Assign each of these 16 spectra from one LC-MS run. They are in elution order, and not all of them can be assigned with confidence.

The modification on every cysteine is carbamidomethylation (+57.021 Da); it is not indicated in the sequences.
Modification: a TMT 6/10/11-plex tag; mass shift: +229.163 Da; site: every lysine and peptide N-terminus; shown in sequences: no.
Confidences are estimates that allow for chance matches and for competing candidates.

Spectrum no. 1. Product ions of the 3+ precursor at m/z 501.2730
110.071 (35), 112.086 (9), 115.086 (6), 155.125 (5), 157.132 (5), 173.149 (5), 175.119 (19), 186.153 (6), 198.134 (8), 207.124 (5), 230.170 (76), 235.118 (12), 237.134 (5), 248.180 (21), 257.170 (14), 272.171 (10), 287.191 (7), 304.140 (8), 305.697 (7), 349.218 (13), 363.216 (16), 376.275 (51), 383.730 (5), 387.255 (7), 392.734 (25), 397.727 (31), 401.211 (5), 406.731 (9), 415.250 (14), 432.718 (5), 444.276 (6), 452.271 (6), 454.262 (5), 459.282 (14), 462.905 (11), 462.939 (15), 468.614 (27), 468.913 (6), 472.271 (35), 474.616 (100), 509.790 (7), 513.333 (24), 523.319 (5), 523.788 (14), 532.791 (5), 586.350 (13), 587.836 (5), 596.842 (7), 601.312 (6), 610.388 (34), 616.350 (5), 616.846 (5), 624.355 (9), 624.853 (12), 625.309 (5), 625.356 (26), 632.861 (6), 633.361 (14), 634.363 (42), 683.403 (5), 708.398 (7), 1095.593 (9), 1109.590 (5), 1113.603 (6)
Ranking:
#1 GQGPRS(ph)PHK: firm, 99%
Calculated monoisotopic mass: 1500.7968 Da
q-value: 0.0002
Fragment annotation:
- 376.275: y1 +K
- 513.333: y2 +H
- 257.170: y2++
- 610.388: y3 +P
- 305.697: y3++
- 287.191: b1 +G
- 415.250: b2 +Q
- 472.271: b3 +G
- 363.216: b5++ +PR
- 454.262: b3-H2O
- 708.398: b5-NH3
- 397.727: b6-H3PO4++
- 387.255: a2
- 444.276: a3
- 468.614: prec-H3PO4+++
- 110.071: Imm-H
- 112.086: Imm-R-NH3
- 230.170: tag ion

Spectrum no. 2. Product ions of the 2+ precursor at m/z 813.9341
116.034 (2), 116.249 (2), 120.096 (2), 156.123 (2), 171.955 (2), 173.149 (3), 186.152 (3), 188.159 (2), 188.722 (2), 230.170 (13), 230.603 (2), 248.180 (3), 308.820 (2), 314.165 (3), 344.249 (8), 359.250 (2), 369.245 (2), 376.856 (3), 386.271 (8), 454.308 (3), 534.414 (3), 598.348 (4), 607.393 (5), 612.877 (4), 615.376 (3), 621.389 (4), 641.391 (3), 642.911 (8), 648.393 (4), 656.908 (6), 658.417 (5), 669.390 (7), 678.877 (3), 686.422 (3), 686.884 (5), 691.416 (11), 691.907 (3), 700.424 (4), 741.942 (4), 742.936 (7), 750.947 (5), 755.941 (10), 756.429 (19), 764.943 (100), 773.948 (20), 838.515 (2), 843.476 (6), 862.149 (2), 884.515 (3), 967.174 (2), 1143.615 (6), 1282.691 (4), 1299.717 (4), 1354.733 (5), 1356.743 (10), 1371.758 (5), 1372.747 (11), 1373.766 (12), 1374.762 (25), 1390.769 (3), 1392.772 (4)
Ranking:
#1 RTQAPTKAS(ph)E: firm, 99%
Calculated monoisotopic mass: 1625.8544 Da
Fragment annotation:
- 386.271: b1 +R
- 615.376: b3 +TQ
- 884.515: b6 +APT
- 621.389: b7++ +K
- 656.908: b8++ +A
- 843.476: y6-H3PO4
- 1143.615: y9-H3PO4
- 598.348: b3-NH3
- 669.390: b4-NH3
- 612.877: b7-NH3++
- 648.393: b8-NH3++
- 691.416: b9-H3PO4++
- 764.943: prec-H3PO4++
- 230.170: tag ion

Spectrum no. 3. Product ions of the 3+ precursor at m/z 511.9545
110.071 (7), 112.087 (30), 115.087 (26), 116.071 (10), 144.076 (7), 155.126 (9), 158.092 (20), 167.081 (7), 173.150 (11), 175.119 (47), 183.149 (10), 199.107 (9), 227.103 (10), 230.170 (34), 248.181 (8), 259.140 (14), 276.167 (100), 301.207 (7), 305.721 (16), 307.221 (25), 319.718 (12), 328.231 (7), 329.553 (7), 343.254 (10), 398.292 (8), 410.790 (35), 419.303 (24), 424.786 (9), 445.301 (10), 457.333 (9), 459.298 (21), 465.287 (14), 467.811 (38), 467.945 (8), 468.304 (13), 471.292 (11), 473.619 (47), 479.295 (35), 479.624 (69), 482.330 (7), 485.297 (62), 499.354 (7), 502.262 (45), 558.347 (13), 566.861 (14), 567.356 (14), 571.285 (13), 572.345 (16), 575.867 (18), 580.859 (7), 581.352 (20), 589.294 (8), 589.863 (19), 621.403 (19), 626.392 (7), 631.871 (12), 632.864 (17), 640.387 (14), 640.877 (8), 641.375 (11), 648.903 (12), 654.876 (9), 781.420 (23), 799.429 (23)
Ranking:
#1 LRRPLS(ph)PETR: firm, 99%
Calculated monoisotopic mass: 1532.8391 Da
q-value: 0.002
Fragment annotation:
- 175.119: y1 +R
- 276.167: y2 +T
- 502.262: y4 +PE
- 343.254: b1 +L
- 499.354: b2 +R
- 328.231: b3++ +R
- 158.092: y1-NH3
- 259.140: y2-NH3
- 571.285: y5-H3PO4
- 781.420: y7-H3PO4
- 482.330: b2-NH3
- 319.718: b3-NH3++
- 424.786: b5-NH3++
- 467.811: b6-H3PO4++
- 580.859: b8-H3PO4++
- 479.295: prec-H3PO4+++
- 112.087: Imm-R-NH3
- 230.170: tag ion

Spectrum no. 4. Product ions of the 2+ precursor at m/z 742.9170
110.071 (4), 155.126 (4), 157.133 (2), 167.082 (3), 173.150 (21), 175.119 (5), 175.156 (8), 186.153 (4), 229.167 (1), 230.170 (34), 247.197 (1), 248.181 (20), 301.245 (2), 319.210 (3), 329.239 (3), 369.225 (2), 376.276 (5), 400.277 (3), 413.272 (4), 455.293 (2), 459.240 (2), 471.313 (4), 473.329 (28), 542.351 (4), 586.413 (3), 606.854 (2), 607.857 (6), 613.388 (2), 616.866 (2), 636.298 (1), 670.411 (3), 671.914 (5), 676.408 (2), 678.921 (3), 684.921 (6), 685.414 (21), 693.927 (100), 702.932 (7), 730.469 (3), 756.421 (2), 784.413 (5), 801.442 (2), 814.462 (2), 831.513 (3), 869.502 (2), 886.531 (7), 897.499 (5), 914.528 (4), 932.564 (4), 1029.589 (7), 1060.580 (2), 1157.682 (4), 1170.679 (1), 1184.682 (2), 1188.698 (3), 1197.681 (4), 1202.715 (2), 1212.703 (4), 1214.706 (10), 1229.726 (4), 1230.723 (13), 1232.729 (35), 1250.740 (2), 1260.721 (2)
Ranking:
#1 S(ph)RTTGSLPK: firm, 98%
Calculated monoisotopic mass: 1483.8165 Da
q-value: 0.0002
Fragment annotation:
- 376.276: y1 +K
- 473.329: y2 +P
- 586.413: y3 +L
- 730.469: y5 +GS
- 831.513: y6 +T
- 932.564: y7 +T
- 455.293: b2-H3PO4
- 801.442: b6-H3PO4
- 914.528: b7-H3PO4
- 693.927: prec-H3PO4++
- 230.170: tag ion

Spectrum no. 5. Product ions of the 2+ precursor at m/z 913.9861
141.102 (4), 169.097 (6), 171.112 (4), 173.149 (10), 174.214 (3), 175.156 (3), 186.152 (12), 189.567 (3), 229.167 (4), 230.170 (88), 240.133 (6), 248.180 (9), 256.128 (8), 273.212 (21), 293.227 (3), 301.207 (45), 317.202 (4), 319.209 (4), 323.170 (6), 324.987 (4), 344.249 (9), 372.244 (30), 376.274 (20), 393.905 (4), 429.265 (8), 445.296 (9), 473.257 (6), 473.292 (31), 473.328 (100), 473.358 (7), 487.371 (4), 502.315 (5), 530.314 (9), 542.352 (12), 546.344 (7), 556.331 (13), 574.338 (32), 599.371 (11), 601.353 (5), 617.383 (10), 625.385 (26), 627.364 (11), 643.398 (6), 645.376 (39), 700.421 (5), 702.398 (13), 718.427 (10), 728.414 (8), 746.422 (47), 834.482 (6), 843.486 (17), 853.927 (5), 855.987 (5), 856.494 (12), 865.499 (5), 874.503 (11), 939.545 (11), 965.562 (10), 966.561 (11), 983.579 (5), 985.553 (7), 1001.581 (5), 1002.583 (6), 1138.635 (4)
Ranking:
#1 AATTATPAATTS(ph)PK: good, 90%
#2 AATTATPAATT(ph)SPK: speculative, 5%
Calculated monoisotopic mass: 1825.9592 Da
Fragment annotation for the first candidate:
- 376.274: y1 +K
- 473.328: y2 +P
- 301.207: b1 +A
- 372.244: b2 +A
- 473.292: b3 +T
- 574.338: b4 +T
- 645.376: b5 +A
- 746.422: b6 +T
- 985.553: b9 +PAA
- 542.352: y3-H3PO4
- 643.398: y4-H3PO4
- 983.579: y8-H3PO4
- 556.331: b4-H2O
- 627.364: b5-H2O
- 728.414: b6-H2O
- 273.212: a1
- 344.249: a2
- 445.296: a3
- 546.344: a4
- 617.383: a5
- 718.427: a6
- 141.102: internal PA-CO
- 169.097: internal PA
- 240.133: internal PAA
- 230.170: tag ion

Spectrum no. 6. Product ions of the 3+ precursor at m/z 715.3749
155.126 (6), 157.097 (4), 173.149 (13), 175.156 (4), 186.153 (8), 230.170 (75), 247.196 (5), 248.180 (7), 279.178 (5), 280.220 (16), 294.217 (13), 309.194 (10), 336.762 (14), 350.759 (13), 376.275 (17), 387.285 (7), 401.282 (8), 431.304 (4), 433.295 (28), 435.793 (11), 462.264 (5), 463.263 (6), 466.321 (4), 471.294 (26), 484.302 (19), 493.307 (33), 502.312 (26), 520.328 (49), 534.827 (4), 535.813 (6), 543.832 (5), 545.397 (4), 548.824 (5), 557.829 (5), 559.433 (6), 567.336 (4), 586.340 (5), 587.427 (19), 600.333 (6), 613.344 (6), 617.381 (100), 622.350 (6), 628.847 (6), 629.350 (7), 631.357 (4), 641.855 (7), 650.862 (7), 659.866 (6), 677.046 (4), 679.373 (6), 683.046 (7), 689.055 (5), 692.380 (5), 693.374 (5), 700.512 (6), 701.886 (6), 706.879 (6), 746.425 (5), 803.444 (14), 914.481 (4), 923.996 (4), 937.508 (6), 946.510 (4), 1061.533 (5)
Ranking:
#1 KLTS(ph)DEEGEPSGK: good, 95%
Calculated monoisotopic mass: 2143.1018 Da
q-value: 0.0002
Fragment annotation:
- 376.275: y1 +K
- 433.295: y2 +G
- 520.328: y3 +S
- 617.381: y4 +P
- 309.194: y4++
- 746.425: y5 +E
- 803.444: y6 +G
- 1061.533: y8 +EE
- 587.427: b1 +K
- 294.217: b1++
- 700.512: b2 +L
- 350.759: b2++
- 401.282: b3++ +T
- 914.481: y7-H2O
- 435.793: b4-H3PO4++
- 493.307: b5-H3PO4++
- 557.829: b6-H3PO4++
- 622.350: b7-H3PO4++
- 650.862: b8-H3PO4++
- 559.433: a1
- 230.170: tag ion

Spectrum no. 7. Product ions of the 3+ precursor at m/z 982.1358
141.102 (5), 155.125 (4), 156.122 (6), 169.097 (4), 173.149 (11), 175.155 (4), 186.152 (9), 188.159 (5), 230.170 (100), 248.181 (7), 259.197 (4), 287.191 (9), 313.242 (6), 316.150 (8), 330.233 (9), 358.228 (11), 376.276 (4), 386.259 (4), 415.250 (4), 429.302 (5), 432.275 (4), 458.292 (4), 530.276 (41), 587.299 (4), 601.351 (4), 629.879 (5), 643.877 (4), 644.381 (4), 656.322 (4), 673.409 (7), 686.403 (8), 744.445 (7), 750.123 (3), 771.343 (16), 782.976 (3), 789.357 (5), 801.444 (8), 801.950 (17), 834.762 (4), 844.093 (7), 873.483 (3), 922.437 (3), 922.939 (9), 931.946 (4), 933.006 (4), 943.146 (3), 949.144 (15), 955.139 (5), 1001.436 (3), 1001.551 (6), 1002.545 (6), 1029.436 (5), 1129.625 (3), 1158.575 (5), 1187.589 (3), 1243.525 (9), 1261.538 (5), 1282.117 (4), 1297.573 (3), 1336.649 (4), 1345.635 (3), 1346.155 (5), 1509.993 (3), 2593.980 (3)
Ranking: not identified

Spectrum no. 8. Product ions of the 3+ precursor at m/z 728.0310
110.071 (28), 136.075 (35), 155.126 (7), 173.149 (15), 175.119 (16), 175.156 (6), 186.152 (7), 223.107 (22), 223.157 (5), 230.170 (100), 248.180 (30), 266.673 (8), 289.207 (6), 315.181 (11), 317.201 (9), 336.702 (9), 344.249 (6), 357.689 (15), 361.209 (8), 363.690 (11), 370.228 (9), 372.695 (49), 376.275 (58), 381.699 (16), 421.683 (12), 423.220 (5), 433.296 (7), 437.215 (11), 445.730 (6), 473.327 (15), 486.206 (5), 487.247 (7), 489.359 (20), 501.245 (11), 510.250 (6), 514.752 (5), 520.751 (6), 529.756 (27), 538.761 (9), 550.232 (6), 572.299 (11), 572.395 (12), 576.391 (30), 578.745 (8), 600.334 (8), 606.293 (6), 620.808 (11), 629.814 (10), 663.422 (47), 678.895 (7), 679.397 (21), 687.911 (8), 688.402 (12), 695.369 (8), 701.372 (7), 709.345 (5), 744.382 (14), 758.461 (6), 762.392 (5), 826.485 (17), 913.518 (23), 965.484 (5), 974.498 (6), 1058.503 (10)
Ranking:
#1 RSSS(ph)DEQGLSYSSLK: tentative, 55%
#2 RSS(ph)SDEQGLSYSSLK: speculative, 25%
#3 RS(ph)SSDEQGLSYSSLK: speculative, 15%
Fragment annotation for the first candidate:
- 376.275: y1 +K
- 489.359: y2 +L
- 576.391: y3 +S
- 663.422: y4 +S
- 826.485: y5 +Y
- 913.518: y6 +S
- 421.683: b5++
- 486.206: b6++ +E
- 550.232: b7++ +Q
- 578.745: b8++ +G
- 315.181: b4-H3PO4++
- 744.382: b5-H3PO4
- 372.695: b5-H3PO4++
- 437.215: b6-H3PO4++
- 501.245: b7-H3PO4++
- 1058.503: b8-H3PO4
- 529.756: b8-H3PO4++
- 629.814: b10-H3PO4++
- 695.369: prec-H3PO4+++
- 136.075: Imm-Y
- 230.170: tag ion

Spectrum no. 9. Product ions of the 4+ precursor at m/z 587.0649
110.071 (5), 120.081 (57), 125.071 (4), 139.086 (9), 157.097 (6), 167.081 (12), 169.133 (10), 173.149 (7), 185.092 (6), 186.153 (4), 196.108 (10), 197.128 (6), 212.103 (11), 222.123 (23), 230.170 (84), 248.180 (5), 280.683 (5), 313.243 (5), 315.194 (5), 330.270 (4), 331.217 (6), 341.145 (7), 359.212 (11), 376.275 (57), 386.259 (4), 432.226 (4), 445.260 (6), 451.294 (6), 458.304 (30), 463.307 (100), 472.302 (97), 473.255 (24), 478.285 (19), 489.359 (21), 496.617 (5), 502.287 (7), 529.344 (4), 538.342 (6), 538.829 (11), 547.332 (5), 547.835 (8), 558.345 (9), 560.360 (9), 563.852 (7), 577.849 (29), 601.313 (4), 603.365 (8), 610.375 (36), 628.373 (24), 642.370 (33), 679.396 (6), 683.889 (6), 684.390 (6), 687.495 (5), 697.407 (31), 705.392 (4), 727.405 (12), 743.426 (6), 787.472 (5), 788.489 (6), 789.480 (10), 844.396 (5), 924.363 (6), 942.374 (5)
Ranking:
#1 ENIKPNET(ph)SPSFSK: tentative, 55%
#2 ENIKPNETS(ph)PSFSK: tentative, 45%
Fragment annotation for the first candidate:
- 376.275: y1 +K
- 463.307: y2 +S
- 610.375: y3 +F
- 697.407: y4 +S
- 359.212: b1 +E
- 473.255: b2 +N
- 472.302: b4++ +IK
- 577.849: b6++ +PN
- 642.370: b7++ +E
- 679.396: y4-H2O
- 683.889: b8-H3PO4++
- 727.405: b9-H3PO4++
- 331.217: a1
- 445.260: a2
- 558.345: a3
- 157.097: internal SP-CO
- 167.081: internal SP-H2O
- 185.092: internal SP
- 212.103: internal PN
- 341.145: internal PNE
- 120.081: Imm-F
- 230.170: tag ion
- 684.390: b8-H3PO4++ M+1

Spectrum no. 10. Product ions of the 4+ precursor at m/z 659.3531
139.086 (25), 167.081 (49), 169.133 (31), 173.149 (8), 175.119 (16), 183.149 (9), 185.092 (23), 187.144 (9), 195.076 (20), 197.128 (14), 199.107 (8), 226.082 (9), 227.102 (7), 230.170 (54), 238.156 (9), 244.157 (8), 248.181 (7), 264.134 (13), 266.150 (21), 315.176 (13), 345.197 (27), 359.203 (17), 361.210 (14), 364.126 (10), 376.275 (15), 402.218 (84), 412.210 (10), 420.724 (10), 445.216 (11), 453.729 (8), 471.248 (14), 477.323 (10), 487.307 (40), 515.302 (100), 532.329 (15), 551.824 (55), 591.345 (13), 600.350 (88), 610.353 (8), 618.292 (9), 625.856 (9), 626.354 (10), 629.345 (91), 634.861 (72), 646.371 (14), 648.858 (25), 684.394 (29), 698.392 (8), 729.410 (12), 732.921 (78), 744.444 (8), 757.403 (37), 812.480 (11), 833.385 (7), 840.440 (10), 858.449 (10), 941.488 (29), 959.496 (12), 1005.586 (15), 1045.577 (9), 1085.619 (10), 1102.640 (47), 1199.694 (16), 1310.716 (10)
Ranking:
#1 DGLNQTTIPVS(ph)PPSTTKPSR: firm, 99%
Calculated monoisotopic mass: 2633.3831 Da
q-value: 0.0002
Fragment annotation:
- 175.119: y1 +R
- 359.203: y3 +PS
- 1005.586: y7
- 1102.640: y8 +P
- 551.824: y8++
- 1199.694: y9 +P
- 600.350: y9++
- 345.197: b1 +D
- 402.218: b2 +G
- 515.302: b3 +L
- 629.345: b4 +N
- 757.403: b5 +Q
- 858.449: b6 +T
- 959.496: b7 +T
- 1085.619: y8-NH3
- 591.345: y9-H2O++
- 684.394: y11-H3PO4++
- 732.921: y12-H3PO4++
- 840.440: b6-H2O
- 941.488: b7-H2O
- 487.307: a3
- 729.410: a5
- 634.861: prec-H3PO4++++
- 167.081: internal PS-H2O
- 169.133: internal PV-CO
- 185.092: internal PS
- 197.128: internal PV
- 364.126: internal PVS(ph)
- 744.444: internal PSTTK
- 230.170: tag ion

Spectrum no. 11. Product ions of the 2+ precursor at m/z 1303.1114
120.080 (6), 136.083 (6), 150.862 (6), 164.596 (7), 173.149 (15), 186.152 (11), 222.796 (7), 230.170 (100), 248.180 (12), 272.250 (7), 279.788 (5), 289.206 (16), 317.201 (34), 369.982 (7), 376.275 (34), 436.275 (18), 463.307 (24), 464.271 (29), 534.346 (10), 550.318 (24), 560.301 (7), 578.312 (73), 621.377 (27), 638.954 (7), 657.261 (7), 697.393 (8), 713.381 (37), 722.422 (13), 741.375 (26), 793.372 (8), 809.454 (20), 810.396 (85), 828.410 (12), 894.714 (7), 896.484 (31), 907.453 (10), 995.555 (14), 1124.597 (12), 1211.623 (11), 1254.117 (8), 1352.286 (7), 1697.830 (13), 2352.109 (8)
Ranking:
#1 SFNYS(ph)PNSSTSEVSSTSASK: fair, 65%
#2 SFNYSPNS(ph)STSEVSSTSASK: speculative, 20%
#3 SFNYSPNSS(ph)TSEVSSTSASK: speculative, 10%
#4 SFNYSPNSST(ph)SEVSSTSASK: speculative, 5%
Fragment annotation for the first candidate:
- 376.275: y1 +K
- 463.307: y2 +S
- 534.346: y3 +A
- 621.377: y4 +S
- 722.422: y5 +T
- 809.454: y6 +S
- 896.484: y7 +S
- 995.555: y8 +V
- 1124.597: y9 +E
- 1211.623: y10 +S
- 1697.830: y15
- 317.201: b1 +S
- 464.271: b2 +F
- 578.312: b3 +N
- 741.375: b4 +Y
- 560.301: b3-H2O
- 810.396: b5-H3PO4
- 907.453: b6-H3PO4
- 289.206: a1
- 436.275: a2
- 550.318: a3
- 713.381: a4
- 1254.117: prec-H3PO4++
- 120.080: Imm-F
- 230.170: tag ion

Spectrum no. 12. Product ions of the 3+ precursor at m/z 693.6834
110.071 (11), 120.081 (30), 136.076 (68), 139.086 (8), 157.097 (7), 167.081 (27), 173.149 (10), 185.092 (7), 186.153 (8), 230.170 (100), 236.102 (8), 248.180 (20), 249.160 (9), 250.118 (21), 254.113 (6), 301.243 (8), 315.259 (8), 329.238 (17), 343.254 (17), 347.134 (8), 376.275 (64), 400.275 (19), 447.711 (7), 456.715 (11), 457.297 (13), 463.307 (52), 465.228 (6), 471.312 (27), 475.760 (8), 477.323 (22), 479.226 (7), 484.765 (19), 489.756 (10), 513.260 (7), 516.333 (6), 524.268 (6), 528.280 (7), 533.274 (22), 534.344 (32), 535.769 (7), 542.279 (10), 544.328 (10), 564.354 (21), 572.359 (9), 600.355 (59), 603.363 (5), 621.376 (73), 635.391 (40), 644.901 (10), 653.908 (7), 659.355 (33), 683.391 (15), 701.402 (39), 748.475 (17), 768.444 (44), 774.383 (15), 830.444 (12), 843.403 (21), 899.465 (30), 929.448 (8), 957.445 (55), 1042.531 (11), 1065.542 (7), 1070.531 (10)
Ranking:
#1 INSDDS(ph)NLYLTASK: firm, 99%
Calculated monoisotopic mass: 2078.0339 Da
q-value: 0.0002
Fragment annotation:
- 376.275: y1 +K
- 463.307: y2 +S
- 534.344: y3 +A
- 635.391: y4 +T
- 748.475: y5 +L
- 343.254: b1 +I
- 457.297: b2 +N
- 544.328: b3 +S
- 659.355: b4 +D
- 774.383: b5 +D
- 843.403: b6-H3PO4
- 957.445: b7-H3PO4
- 1070.531: b8-H3PO4
- 315.259: a1
- 516.333: a3
- 136.076: Imm-Y
- 230.170: tag ion

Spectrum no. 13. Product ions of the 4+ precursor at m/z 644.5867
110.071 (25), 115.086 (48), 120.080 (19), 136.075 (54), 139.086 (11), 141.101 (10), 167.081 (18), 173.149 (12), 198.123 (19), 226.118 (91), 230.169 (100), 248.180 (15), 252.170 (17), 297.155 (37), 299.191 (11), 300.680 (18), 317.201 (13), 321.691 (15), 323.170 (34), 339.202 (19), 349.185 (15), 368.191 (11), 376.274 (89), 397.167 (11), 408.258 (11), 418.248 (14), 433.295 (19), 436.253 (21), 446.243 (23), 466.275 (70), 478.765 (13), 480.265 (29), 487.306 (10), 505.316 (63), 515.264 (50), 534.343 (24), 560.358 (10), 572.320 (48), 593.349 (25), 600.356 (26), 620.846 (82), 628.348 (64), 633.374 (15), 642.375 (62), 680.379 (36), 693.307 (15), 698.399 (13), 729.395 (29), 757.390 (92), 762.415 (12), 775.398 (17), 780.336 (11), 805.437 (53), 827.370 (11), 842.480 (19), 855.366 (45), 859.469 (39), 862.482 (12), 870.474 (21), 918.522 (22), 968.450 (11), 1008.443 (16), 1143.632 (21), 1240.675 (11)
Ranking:
#1 SES(ph)LELPQAAPPQIYHEK: firm, 99%
Calculated monoisotopic mass: 2574.3137 Da
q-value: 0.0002
Fragment annotation:
- 376.274: y1 +K
- 505.316: y2 +E
- 642.375: y3 +H
- 321.691: y3++
- 805.437: y4 +Y
- 918.522: y5 +I
- 1143.632: y7 +PQ
- 572.320: y7++
- 1240.675: y8 +P
- 620.846: y8++
- 317.201: b1 +S
- 446.243: b2 +E
- 855.366: b5 +S(ph)LE
- 968.450: b6 +L
- 487.306: y2-H2O
- 515.264: b3-H3PO4
- 628.348: b4-H3PO4
- 757.390: b5-H3PO4
- 870.474: b6-H3PO4
- 418.248: a2
- 827.370: a5
- 198.123: internal PQ-CO
- 226.118: internal PQ
- 297.155: internal PQA
- 323.170: internal PPQ
- 339.202: internal LPQ
- 368.191: internal PQAA
- 436.253: internal PPQI
- 110.071: Imm-H
- 136.075: Imm-Y
- 230.169: tag ion

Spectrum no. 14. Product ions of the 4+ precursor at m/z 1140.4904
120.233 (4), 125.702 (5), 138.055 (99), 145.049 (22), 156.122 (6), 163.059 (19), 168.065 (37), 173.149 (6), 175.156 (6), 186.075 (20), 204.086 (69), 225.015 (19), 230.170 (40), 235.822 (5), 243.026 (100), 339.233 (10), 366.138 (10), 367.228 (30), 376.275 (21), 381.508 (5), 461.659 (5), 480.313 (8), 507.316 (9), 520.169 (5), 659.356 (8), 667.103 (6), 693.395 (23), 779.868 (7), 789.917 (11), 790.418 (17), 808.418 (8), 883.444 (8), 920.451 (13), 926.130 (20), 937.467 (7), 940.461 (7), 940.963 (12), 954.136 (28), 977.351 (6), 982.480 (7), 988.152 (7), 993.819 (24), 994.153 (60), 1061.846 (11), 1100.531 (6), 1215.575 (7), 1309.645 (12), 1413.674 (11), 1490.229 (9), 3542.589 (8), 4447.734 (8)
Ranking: unassigned

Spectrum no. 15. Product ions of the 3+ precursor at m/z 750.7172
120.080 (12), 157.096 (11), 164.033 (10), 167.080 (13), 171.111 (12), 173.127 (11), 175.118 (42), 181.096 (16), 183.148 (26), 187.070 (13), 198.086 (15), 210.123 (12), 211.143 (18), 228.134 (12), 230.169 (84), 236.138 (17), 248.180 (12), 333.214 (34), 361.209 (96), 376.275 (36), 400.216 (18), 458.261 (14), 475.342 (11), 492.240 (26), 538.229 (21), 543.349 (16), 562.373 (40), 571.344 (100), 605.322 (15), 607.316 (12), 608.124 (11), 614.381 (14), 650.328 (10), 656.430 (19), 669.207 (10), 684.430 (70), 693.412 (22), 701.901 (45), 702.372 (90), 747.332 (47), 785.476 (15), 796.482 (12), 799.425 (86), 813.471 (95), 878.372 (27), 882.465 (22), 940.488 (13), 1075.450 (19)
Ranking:
#1 MPLLELGGETT(ph)PPLSTER: good, 90%
#2 MPLLELGGET(ph)TPPLSTER: speculative, 5%
Calculated monoisotopic mass: 2249.1217 Da
Fragment annotation for the first candidate:
- 175.118: y1 +R
- 492.240: y4 +STE
- 605.322: y5 +L
- 702.372: y6 +P
- 799.425: y7 +P
- 400.216: y7++
- 361.209: b1 +M
- 458.261: b2 +P
- 571.344: b3 +L
- 684.430: b4 +L
- 813.471: b5 +E
- 882.465: y8-H3PO4
- 333.214: a1
- 543.349: a3
- 656.430: a4
- 785.476: a5
- 171.111: internal LG
- 183.148: internal PL-CO
- 187.070: internal GE
- 211.143: internal PL
- 228.134: internal LGG
- 230.169: tag ion

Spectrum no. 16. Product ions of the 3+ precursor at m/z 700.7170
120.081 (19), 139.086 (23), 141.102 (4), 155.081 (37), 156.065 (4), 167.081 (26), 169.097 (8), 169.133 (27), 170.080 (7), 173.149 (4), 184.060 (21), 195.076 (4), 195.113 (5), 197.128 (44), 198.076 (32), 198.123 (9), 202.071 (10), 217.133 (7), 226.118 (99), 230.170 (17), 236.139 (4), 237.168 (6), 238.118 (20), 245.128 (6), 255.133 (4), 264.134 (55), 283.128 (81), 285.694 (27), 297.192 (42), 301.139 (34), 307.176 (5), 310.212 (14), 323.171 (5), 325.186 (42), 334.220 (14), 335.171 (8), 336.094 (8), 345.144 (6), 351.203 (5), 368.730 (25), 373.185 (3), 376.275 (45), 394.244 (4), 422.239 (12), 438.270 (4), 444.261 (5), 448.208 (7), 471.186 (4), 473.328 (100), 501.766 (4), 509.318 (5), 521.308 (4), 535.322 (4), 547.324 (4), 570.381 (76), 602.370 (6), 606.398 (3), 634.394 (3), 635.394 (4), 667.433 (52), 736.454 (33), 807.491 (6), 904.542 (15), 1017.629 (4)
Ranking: no peptide assigned

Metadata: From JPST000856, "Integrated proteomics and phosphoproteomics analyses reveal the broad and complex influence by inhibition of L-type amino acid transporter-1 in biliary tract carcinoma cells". Derived from Homo sapiens. Cells treated with JPH203 for 1 day; proteins digested, TMT-labelled, phosphopeptides enriched by immobilized metal affinity chromatography (IMAC) or whole proteome analysed; fractionated; LC-MS/MS on Q Exactive with MS2-based TMT quantitation. Sample details: strain: HuCCT1; material: biliary tract cancer cells; extract: IMAC phosphopeptide enrichment. The peptides come from proteins digested with trypsin. Data acquired on Q Exactive.